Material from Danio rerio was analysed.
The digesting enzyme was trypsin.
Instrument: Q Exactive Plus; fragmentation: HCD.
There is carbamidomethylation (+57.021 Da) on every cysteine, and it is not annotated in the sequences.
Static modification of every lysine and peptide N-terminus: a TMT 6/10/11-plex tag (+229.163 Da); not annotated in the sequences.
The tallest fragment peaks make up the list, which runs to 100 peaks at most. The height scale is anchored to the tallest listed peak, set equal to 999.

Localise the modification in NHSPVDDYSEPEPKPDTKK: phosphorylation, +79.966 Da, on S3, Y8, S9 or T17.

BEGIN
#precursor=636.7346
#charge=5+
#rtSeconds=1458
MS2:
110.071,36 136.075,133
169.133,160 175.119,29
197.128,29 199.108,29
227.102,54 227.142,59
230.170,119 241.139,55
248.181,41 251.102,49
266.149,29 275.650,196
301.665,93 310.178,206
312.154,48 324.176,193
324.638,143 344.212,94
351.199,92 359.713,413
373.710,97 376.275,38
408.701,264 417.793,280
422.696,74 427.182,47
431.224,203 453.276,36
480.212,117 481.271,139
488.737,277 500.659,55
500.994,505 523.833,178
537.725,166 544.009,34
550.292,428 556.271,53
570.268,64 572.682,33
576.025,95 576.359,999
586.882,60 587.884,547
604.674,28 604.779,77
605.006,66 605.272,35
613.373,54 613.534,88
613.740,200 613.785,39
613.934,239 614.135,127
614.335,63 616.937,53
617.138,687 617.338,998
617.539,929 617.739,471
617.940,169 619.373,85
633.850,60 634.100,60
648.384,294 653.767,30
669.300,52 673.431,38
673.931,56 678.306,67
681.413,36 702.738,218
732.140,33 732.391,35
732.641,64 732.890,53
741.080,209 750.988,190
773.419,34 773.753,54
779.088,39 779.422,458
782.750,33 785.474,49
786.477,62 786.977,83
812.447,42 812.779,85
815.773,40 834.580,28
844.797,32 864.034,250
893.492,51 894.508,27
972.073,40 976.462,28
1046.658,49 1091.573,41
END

S3 is the modified position, so the peptide reads NHS(+79.97)PVDDYSEPEPKPDTKK. The site that agrees with y12+++ at 702.738, y13+++ at 741.080 and y14+++ at 779.422 is S3 and not Y8. For y11+++ at 648.384, y12+++ at 702.738 and y14+++ at 779.422, S3 gives a match and placement on S9 gives none. y7+++ at 500.994, y9+++ at 576.359 and y14+++ at 779.422: consistent with S3, not with T17.

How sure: 0.99
Annotation:
| m/z | ion |
|---|---|
| 110.071 | imm. H |
| 136.075 | imm. Y |
| 169.133 | int. PV-CO |
| 197.128 | int. PV |
| 199.108 | int. EP-CO |
| 227.102 | int. EP |
| 230.170 | intact tag |
| 241.139 | b2++ |
| 251.102 | int. YS |
| 275.650 | b3-H3PO4++ |
| 312.154 | int. PVD |
| 324.176 | b4-H3PO4++ |
| 324.638 | b3++ |
| 344.212 | b1 |
| 373.710 | b5-H3PO4++ |
| 376.275 | y1 |
| 417.793 | y3++ |
| 422.696 | b5++ |
| 427.182 | int. PVDD |
| 431.224 | b6-H3PO4++ |
| 453.276 | a2 |
| 480.212 | b6++ |
| 481.271 | b2 |
| 488.737 | b7-H3PO4++ |
| 500.994 | y7+++ |
| 523.833 | y5++ |
| 537.725 | b7++ |
| 544.009 | y8+++ |
| 550.292 | b3-H3PO4 |
| 570.268 | b8-H3PO4++ |
| 576.359 | y9+++ |
| 613.785 | b9-H3PO4++ |
| 617.138 | precursor-H3PO4^5 |
| 617.338 | precursor-H3PO4^5 M+1 |
| 617.539 | precursor-H3PO4^5 M+2 |
| 617.739 | precursor-H3PO4^5 M+3 |
| 619.373 | y10+++ |
| 648.384 | y11+++ |
| 653.767 | b9-H2O++ |
| 678.306 | b10-H3PO4++ |
| 681.413 | int. PEPK |
| 702.738 | y12+++ |
| 741.080 | y13+++ |
| 750.988 | y7++ |
| 779.422 | y14+++ |
| 812.447 | y15+++ |
| 812.779 | y15+++ M+1 |
| 834.580 | y3 |
| 844.797 | y16+++ |
| 864.034 | y9++ |
| 893.492 | int. PEPKPD |
| 972.073 | y11++ |
| 976.462 | b7-H3PO4 |
| 1046.658 | y5 |